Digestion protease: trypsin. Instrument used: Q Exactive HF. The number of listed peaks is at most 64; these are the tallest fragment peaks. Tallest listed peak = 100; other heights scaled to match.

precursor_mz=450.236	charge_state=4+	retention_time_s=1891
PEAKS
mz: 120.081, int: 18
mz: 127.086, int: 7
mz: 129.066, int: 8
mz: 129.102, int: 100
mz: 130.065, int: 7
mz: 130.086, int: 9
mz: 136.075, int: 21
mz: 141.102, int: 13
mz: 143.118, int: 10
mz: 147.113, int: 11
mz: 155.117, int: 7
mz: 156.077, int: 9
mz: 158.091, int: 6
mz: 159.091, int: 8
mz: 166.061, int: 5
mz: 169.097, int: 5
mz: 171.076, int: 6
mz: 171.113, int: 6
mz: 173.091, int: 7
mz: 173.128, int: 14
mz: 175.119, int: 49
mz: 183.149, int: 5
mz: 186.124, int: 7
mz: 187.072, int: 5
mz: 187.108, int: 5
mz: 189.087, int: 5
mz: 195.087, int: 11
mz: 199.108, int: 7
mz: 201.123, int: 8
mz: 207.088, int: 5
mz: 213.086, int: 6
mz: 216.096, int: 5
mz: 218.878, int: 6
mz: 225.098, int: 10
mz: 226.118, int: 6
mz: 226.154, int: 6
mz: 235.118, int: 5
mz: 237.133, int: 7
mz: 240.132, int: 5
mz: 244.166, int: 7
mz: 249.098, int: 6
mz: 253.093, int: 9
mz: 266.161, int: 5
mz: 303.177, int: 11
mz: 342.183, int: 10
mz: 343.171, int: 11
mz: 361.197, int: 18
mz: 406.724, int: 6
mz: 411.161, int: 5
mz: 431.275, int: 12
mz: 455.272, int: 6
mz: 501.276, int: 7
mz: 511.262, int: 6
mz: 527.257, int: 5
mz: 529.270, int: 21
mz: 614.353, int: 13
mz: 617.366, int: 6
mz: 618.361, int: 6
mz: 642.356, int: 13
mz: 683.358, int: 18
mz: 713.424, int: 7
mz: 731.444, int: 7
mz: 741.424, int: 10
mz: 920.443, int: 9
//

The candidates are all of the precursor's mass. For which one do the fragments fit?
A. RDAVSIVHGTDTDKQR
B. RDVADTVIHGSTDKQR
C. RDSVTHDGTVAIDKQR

Answer: A, RDAVSIVHGTDTDKQR. For the b and y ions, the match counts are 8 for A, 3 for B and 3 for C.

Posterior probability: 99%
Peak identities: y1 175.119, y2 303.177, y3 431.275, y8 920.443, b3 343.171, b5 529.270, b6 642.356, b7 741.424, y1-NH3 158.091, b5-H2O 511.262, a5 501.276, internal HGTD 411.161